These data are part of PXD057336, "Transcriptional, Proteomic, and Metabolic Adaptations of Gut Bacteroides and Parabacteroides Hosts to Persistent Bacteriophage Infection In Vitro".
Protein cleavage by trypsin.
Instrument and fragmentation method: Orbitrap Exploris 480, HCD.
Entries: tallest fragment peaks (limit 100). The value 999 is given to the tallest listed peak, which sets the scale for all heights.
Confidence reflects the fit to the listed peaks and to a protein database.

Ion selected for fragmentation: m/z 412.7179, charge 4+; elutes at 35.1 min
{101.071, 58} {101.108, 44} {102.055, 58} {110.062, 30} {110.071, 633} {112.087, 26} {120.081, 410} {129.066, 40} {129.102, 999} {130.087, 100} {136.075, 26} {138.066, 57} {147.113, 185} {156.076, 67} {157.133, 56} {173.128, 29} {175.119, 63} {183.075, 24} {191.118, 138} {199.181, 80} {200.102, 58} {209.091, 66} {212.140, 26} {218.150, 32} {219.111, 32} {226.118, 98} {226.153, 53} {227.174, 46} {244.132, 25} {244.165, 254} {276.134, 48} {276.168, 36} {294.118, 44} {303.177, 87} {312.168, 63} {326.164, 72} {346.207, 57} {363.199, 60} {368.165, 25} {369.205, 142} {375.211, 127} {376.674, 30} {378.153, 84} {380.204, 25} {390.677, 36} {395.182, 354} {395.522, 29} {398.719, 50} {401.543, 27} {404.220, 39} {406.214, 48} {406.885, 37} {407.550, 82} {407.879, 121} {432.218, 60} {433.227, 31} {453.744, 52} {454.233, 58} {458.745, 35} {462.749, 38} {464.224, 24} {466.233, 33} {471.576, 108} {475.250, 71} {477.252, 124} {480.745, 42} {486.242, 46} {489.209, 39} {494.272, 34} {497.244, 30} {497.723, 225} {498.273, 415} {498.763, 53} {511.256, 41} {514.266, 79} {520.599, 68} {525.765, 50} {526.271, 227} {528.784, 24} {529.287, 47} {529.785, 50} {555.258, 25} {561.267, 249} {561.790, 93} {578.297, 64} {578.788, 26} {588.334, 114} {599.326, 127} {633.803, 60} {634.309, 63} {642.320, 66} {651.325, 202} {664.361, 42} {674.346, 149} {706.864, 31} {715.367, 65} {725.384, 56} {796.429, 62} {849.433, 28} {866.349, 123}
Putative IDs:
1) AFKEQQNKLEEQR [firm]
PTMs: none; Monoisotopic mass: 1646.8376 Da; Matched intensity: 26%; Cleavages seen: 9 of 12; Precursor neutral mass: 1646.842 Da
Annotated peaks:
| m/z | ion |
|---|---|
| 101.071 | Q immonium |
| 101.108 | K immonium |
| 102.055 | E immonium |
| 112.087 | R-NH3 immonium |
| 120.081 | F immonium |
| 175.119 | y1 |
| 191.118 | a2 |
| 219.111 | b2 |
| 303.177 | y2 |
| 326.164 | y10⁴⁺ |
| 363.199 | b9³⁺ |
| 406.214 | b10³⁺ |
| 432.218 | y3 |
| 458.745 | y7²⁺ |
| 477.252 | y11³⁺ |
| 514.266 | y8-NH3²⁺ |
| 526.271 | y12³⁺ |
| 561.267 | y4 |
| 578.297 | y9-NH3²⁺ |
| 642.320 | y10-H2O²⁺ |
| 651.325 | y10²⁺ |
| 674.346 | y5 |
| 706.864 | y11-NH3²⁺ |
| 715.367 | y11²⁺ |
Looks chimeric with: DKAQAHIEAGAK (3+, m/z 413.55): y1 147.113, y2 218.150, y4 346.207, y5 475.250, y6 588.334, y8 796.429